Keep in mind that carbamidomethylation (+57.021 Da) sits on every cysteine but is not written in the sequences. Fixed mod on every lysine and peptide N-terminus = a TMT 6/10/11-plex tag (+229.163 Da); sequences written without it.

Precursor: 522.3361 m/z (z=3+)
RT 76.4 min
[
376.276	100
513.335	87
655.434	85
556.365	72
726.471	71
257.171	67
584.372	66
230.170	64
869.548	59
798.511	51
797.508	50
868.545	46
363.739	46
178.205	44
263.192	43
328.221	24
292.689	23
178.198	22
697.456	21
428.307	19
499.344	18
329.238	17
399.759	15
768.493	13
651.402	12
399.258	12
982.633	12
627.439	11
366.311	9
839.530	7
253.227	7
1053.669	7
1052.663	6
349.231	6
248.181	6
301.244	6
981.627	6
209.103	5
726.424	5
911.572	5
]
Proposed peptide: VVAGVAAALAHK
How sure: firm
Mods: only the fixed ones; Theoretical neutral mass: 1563.9866 Da; Error: -0.1 ppm; Explained intensity: 74%; Order not fixed by the main ion series: none
Fragment assignments:
376.276: y1+
513.335: y2+
257.171: y2++
584.372: y3+
292.689: y3++
697.456: y4+
349.231: y4++
768.493: y5+
839.530: y6+
329.238: b1+
428.307: b2+
499.344: b3+
556.365: b4+
655.434: b5+
726.471: b6+
797.508: b7+
868.545: b8+
981.627: b9+
1052.663: b10+
301.244: a1+
627.439: a5+
209.103: int AH
230.170: whole tag
798.511: b7+ iso1
1053.669: b10+ iso1

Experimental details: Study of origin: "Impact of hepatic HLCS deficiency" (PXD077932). Sample: Mus musculus. Conditions of this sample: run type: fraction series; material: liver; genotype: Hlcs floxed; time: 24 h fasted; tmt mix: eGFP-injected control and iCre-injected Hlcs liver knockout; fraction: 24. Protease used: trypsin. The instrument was Orbitrap Fusion Lumos, and the fragmentation method was HCD.